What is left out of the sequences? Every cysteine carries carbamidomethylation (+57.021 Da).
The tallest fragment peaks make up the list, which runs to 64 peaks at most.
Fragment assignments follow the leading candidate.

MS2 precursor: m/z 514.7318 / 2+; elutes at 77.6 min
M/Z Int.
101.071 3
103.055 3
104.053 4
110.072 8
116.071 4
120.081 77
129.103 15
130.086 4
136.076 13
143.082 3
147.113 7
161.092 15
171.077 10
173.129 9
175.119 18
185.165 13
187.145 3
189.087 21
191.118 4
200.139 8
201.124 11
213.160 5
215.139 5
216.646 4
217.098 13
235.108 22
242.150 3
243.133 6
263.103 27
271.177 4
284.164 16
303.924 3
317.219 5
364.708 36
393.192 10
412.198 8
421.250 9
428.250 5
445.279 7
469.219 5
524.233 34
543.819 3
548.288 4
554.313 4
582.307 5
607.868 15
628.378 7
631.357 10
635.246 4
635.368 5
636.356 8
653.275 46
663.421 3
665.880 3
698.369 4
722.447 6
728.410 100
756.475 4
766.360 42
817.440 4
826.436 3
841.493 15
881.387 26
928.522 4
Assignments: 175.119 [y1], 393.192 [y3], 524.233 [y4], 653.275 [y5], 766.360 [y6], 881.387 [y7], 263.103 [b2], 235.108 [a2], 104.053 [immonium M], 120.081 [immonium F]
Candidate peptides:
1. FDIEMSMR - firm
Elemental formula: C43H69N11O14S2; Precursor mass error: +2.3 ppm; Intensity explained: 38%; Cleavages seen: 6 of 7; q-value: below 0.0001; From protein: Neurolysin, mitochondrial (Nln, Q91YP2); Location: 132-139; Protein's organism: Mus musculus; Precursor neutral mass: 1027.449 Da; Order not shown by the fragments: S6-M7
Likely co-fragmented peptide: TSLPWQGLK, charge 2, m/z 515.29; its peaks: 147.113 [y1], 189.087 [b2], 317.219 [y3], 445.279 [y4], 631.357 [y5], 728.410 [y6], 841.493 [y7], 928.522 [y8]

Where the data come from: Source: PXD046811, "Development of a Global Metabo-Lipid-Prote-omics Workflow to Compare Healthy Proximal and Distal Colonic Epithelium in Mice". The sample analysed here came from Mus musculus. Sample details: genotype: wild type; health: healthy. Peptides were produced with trypsin as the protease. How were the spectra acquired? On Q Exactive HF-X, using HCD.